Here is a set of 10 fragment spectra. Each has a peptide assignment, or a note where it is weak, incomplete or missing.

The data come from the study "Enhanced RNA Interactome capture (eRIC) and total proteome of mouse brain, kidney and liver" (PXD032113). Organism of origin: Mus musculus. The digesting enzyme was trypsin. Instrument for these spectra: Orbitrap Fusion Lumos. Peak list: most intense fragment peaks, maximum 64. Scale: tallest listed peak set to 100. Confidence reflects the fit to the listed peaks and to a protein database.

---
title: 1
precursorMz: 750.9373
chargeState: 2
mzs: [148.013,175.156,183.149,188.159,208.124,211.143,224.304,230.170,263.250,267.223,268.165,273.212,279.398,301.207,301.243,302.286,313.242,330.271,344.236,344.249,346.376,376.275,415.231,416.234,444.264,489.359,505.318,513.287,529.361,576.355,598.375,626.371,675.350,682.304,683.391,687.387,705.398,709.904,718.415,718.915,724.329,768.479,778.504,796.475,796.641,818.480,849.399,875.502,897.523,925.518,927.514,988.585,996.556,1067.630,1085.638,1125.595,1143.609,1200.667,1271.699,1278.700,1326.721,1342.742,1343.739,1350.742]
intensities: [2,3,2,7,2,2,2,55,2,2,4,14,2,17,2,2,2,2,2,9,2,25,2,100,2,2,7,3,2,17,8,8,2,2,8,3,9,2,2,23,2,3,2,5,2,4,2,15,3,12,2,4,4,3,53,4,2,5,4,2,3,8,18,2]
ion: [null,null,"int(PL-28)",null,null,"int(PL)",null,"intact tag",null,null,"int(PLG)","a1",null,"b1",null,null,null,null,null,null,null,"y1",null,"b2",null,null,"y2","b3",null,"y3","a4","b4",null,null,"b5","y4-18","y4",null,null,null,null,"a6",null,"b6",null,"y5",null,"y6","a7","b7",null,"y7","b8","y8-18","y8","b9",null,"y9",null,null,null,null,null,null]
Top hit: [TMT6plex]-ADPLGLEAEK[TMT6plex], probability 99%
Mods: a TMT 6/10/11-plex tag on the N-terminus and a TMT 6/10/11-plex tag on K10; Theoretical neutral mass: 1499.8601 Da; Order taken from the database: none

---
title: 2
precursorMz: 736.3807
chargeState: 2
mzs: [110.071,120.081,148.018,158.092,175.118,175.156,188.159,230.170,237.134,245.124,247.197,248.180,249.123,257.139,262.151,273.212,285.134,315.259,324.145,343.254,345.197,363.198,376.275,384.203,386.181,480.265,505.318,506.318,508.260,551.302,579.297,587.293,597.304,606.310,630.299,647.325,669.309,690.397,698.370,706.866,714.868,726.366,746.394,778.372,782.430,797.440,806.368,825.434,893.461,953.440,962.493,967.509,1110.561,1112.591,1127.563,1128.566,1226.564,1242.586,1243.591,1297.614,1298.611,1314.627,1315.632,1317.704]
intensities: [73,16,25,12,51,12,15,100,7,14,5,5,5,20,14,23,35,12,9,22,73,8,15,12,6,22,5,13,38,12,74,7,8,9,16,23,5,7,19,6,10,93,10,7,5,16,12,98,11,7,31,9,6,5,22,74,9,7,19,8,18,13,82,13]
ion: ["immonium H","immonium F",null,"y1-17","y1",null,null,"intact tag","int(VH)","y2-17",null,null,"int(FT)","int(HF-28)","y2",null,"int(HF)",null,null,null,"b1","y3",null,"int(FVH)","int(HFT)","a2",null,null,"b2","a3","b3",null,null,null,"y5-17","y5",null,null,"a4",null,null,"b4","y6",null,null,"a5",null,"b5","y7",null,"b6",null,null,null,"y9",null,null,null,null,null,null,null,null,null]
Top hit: [TMT6plex]-DYAFVHFTSR, probability 99%
Mods: a TMT 6/10/11-plex tag on the N-terminus; Theoretical neutral mass: 1470.7459 Da; Order taken from the database: none

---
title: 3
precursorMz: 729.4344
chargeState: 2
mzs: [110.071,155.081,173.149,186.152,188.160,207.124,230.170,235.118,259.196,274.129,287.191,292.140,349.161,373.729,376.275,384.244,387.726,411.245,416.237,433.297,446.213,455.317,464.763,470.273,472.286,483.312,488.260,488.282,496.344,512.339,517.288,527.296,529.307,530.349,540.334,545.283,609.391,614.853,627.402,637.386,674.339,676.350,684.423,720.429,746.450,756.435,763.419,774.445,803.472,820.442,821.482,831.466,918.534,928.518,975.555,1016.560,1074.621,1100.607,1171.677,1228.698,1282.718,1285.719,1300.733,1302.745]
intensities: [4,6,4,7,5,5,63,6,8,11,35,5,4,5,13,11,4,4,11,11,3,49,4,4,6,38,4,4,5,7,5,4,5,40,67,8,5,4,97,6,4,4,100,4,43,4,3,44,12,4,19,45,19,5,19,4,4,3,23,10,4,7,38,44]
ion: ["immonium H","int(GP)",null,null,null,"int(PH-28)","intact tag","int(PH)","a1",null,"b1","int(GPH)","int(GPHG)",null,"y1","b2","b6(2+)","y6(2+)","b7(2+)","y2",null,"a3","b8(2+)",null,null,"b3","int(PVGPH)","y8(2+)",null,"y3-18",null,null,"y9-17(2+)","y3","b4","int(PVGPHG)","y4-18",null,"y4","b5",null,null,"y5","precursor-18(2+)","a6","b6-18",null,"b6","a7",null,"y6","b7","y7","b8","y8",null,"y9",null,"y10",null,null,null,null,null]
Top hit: [TMT6plex]-GPVGPHGPPGK[TMT6plex], probability 99%
Mods: a TMT 6/10/11-plex tag on the N-terminus and a TMT 6/10/11-plex tag on K11; Theoretical neutral mass: 1456.8556 Da; Order taken from the database: none

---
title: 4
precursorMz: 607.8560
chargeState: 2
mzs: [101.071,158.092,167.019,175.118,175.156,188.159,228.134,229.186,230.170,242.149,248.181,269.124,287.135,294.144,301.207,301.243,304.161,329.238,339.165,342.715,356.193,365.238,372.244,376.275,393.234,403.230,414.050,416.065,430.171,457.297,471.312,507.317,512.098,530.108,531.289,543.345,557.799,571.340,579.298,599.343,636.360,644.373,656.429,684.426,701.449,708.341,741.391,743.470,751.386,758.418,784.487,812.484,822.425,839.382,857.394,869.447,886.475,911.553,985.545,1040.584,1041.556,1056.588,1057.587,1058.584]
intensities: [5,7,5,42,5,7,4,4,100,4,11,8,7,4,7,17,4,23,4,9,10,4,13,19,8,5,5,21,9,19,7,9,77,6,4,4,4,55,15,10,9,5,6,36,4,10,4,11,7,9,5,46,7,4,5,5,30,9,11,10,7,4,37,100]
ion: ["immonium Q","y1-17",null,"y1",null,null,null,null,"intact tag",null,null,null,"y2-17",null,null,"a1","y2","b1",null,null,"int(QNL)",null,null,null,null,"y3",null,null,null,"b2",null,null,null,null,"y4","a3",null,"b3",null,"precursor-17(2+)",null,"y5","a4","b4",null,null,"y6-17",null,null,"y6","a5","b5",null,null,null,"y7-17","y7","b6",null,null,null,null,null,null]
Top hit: [TMT6plex]-VQNLQVER, probability 99%
Mods: a TMT 6/10/11-plex tag on the N-terminus; Theoretical neutral mass: 1213.6982 Da; Order taken from the database: none

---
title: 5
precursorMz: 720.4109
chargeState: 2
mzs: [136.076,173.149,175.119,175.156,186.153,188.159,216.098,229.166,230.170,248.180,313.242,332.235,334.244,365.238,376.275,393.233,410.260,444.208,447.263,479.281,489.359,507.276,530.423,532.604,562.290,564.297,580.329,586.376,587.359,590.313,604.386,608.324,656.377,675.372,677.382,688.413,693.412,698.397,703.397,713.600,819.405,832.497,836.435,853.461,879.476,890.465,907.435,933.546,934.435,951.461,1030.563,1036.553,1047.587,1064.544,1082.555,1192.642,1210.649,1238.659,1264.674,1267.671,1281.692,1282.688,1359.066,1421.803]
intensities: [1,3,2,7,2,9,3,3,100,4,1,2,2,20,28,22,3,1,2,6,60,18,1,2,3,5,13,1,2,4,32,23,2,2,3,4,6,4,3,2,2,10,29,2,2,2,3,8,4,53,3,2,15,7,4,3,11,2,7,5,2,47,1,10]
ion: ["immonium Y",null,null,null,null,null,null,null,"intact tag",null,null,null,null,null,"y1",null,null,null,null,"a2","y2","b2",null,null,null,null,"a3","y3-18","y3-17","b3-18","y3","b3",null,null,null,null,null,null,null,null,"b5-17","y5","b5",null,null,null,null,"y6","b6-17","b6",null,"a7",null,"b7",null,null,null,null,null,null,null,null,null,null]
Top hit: [TMT6plex]-NYTDLDLK[TMT6plex], probability 70%

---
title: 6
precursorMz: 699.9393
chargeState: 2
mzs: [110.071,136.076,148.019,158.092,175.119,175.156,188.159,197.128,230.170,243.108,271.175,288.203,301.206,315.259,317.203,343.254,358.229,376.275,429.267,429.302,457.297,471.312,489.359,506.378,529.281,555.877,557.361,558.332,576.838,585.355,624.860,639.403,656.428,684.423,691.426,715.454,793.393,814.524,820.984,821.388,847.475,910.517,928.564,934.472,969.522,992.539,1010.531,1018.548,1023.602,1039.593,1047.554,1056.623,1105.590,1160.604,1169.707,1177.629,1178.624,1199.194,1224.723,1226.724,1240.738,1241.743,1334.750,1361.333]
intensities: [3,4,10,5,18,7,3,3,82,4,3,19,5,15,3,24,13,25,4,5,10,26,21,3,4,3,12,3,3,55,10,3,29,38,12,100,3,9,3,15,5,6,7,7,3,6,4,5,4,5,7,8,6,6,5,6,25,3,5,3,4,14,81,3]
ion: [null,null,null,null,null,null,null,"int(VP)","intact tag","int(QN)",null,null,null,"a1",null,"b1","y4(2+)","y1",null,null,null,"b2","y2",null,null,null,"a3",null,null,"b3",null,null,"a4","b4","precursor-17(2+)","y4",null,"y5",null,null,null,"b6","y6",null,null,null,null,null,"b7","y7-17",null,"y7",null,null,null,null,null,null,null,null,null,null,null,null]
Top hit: [TMT6plex]-LQNVPELK[TMT6plex], probability 99%
Mods: a TMT 6/10/11-plex tag on the N-terminus and a TMT 6/10/11-plex tag on K8; Theoretical neutral mass: 1397.8648 Da; Order taken from the database: P5-E6

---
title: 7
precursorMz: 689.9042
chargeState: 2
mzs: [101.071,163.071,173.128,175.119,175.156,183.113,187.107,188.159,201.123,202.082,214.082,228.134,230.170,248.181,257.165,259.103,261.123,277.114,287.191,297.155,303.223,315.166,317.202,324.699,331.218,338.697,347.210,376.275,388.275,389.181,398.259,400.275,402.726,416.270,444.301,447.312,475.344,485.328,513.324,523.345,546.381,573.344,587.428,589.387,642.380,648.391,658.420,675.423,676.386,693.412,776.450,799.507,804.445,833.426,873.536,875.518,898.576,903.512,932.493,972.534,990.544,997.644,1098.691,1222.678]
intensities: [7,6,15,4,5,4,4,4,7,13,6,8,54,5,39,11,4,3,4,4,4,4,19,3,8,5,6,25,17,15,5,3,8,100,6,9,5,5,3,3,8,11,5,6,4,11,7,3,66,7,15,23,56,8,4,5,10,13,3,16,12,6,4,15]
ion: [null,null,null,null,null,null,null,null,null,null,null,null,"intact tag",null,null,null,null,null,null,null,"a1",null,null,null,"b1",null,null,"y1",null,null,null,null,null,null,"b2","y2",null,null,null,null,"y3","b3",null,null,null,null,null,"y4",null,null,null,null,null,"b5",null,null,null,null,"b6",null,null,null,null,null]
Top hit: [TMT6plex]-TLEMEVAK[TMT6plex], probability 90%
Mods: a TMT 6/10/11-plex tag on the N-terminus and a TMT 6/10/11-plex tag on K8; Theoretical neutral mass: 1377.7943 Da; Order taken from the database: none

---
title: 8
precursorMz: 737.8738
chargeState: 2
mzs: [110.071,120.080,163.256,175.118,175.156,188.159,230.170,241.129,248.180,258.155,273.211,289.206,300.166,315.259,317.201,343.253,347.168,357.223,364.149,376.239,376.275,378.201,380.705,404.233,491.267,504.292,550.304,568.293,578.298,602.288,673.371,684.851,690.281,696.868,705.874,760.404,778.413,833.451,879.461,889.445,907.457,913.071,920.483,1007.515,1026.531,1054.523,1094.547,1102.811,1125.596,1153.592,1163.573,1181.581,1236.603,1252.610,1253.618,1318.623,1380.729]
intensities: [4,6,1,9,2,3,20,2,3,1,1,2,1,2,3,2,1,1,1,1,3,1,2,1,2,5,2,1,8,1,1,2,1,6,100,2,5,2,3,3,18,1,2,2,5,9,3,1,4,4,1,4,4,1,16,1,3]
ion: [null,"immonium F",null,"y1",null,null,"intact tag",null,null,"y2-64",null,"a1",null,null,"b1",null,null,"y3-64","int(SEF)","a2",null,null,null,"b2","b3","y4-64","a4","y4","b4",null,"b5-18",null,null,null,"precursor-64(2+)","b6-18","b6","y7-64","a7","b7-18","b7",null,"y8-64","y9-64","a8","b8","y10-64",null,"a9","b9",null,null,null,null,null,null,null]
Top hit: [TMT6plex]-SSSSLSEFVM[Oxidation]R, probability 99%
Mods: a TMT 6/10/11-plex tag on the N-terminus and oxidation on M10; Theoretical neutral mass: 1473.7336 Da; Order taken from the database: L5-S6

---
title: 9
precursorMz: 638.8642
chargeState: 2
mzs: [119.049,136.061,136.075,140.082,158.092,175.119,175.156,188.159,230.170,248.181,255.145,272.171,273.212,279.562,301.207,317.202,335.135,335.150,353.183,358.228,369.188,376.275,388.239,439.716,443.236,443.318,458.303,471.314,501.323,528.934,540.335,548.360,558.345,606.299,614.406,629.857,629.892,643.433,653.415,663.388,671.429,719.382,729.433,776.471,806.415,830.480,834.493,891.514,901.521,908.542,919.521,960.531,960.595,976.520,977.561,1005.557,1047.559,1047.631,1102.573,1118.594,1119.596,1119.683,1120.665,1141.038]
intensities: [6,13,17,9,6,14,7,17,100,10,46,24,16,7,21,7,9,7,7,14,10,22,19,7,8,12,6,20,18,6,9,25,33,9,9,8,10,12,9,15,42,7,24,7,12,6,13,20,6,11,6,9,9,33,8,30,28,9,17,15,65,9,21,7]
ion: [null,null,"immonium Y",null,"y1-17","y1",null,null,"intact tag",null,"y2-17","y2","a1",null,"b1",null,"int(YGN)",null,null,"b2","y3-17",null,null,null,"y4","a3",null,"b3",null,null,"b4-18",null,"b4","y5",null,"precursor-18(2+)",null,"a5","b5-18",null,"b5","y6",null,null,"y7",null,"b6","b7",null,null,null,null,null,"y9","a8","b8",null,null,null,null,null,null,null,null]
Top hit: [TMT6plex]-AGLSLYGNPR, probability 99%
Mods: a TMT 6/10/11-plex tag on the N-terminus; Theoretical neutral mass: 1275.7138 Da; Order taken from the database: none

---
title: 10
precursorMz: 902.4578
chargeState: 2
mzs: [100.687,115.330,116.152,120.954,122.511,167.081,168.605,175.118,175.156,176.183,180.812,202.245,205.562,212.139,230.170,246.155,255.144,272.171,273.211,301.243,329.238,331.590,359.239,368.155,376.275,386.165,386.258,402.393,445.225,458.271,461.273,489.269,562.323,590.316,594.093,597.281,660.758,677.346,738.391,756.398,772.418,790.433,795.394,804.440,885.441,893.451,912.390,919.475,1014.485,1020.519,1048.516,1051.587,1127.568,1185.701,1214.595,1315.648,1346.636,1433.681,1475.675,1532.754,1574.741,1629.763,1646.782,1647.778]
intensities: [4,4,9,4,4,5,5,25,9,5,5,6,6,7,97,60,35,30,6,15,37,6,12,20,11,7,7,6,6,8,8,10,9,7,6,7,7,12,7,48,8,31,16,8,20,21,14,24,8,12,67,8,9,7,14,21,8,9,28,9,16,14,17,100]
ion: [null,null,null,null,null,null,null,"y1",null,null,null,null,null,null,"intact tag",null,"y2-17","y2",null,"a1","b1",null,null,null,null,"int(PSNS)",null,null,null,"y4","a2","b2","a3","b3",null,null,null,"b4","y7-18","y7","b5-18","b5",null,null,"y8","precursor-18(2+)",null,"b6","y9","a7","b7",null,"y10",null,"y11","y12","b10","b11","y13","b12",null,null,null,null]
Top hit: [TMT6plex]-VC[Carbamidomethyl]TSLEEPSNSVPR, probability 99%
Mods: a TMT 6/10/11-plex tag on the N-terminus and carbamidomethylation on C2; Theoretical neutral mass: 1802.9036 Da; Order taken from the database: P8-N10